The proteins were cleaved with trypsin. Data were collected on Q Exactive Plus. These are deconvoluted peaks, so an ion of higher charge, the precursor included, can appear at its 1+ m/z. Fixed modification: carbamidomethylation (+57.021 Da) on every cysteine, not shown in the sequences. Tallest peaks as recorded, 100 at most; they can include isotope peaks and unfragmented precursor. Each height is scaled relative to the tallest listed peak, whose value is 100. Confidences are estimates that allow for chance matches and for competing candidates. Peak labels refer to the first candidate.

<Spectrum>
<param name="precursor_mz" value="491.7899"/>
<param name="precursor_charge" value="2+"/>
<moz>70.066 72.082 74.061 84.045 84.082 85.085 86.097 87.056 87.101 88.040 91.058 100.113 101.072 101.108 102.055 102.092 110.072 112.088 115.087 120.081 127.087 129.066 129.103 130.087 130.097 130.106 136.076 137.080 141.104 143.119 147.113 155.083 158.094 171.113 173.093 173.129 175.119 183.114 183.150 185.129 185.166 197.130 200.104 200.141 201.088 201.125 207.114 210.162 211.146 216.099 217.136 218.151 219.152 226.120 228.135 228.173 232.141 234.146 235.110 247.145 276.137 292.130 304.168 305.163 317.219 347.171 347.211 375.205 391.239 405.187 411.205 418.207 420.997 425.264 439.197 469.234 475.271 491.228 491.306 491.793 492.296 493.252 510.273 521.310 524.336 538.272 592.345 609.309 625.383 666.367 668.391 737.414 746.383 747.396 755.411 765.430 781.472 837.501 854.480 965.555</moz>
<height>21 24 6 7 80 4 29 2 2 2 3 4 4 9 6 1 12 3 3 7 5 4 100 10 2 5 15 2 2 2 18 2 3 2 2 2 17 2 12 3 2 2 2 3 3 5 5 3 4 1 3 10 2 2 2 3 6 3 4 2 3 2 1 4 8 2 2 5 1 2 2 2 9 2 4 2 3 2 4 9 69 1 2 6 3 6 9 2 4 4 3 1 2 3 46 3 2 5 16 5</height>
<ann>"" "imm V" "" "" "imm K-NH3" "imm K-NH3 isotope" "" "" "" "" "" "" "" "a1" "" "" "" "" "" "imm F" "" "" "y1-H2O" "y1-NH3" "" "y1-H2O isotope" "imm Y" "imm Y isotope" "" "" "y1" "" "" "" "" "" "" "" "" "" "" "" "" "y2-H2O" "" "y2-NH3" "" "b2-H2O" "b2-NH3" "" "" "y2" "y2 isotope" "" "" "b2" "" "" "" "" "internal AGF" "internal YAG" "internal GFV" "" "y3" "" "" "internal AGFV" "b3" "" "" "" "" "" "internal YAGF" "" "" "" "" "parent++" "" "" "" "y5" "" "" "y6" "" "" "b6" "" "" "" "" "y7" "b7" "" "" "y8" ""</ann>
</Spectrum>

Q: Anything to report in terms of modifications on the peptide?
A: None.

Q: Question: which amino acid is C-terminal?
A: K, lysine.

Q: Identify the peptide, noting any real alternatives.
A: {"KVYAGFVAK": "confident"}

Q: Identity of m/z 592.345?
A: The m/z 592.345 peak is y6, meaning the last 6 residues (AGFVAK), charge 1+.

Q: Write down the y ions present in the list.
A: y1, y2, y3, y5, y6, y7 and y8.